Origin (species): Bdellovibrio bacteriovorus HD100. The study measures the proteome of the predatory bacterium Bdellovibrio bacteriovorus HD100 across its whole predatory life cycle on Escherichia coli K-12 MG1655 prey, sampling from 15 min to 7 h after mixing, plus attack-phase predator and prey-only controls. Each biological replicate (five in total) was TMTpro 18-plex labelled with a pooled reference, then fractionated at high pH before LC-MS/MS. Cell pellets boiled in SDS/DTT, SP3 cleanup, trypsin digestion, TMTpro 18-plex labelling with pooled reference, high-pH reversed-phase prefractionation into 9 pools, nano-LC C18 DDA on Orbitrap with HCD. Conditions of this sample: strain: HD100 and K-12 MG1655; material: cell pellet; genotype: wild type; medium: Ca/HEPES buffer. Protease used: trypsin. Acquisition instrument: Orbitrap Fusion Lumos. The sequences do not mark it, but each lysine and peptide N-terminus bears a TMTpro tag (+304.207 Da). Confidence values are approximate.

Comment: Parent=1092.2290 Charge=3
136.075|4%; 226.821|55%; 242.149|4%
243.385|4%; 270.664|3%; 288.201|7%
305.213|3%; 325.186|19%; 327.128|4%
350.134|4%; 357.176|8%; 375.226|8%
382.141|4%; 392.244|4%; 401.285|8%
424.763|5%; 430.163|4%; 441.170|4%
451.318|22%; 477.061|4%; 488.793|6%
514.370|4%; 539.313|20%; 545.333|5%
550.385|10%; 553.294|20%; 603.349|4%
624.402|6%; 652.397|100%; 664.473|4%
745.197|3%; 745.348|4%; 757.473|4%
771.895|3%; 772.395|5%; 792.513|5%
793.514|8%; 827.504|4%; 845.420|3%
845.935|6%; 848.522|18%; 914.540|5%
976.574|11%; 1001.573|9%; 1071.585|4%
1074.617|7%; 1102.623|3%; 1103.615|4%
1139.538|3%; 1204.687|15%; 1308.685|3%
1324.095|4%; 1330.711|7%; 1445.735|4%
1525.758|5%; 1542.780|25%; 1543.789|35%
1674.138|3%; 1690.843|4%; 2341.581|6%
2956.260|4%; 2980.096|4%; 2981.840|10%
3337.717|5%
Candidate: SFIPVQLDYAM(ox)FPDNNTSSANQIILR, 0.65; or SFIPVQLDYAM(ox)FPDNNTSSANQIIIR, 0.35
Peak identities (top candidate):
- 652.397: b3
- 1543.789: y14 13C
- 1542.780: y14
- 553.294: int. PVQLD
- 539.313: b2
- 325.186: int. PVQ
- 848.522: b5
- 1204.687: b8
- 976.574: b6
- 1001.573: y9
- 401.285: y3
- 357.176: int. QLD
- 288.201: y2
- 1330.711: y12
- 624.402: a3
- 914.540: y8
- 772.395: y14^2 13C
- 1525.758: y14-NH3
- 136.075: Imm-Y
- 392.244: b1
- 350.134: int. DYA
- 1445.735: y13
- 382.141: int. YAM(ox)
- 242.149: int. QL
- 327.128: int. PDN
- 827.504: y7
- 441.170: int. PDNN
- 514.370: y4
- 771.895: y14^2
- 845.420: y15^2
- 305.213: whole tag
- 1102.623: y10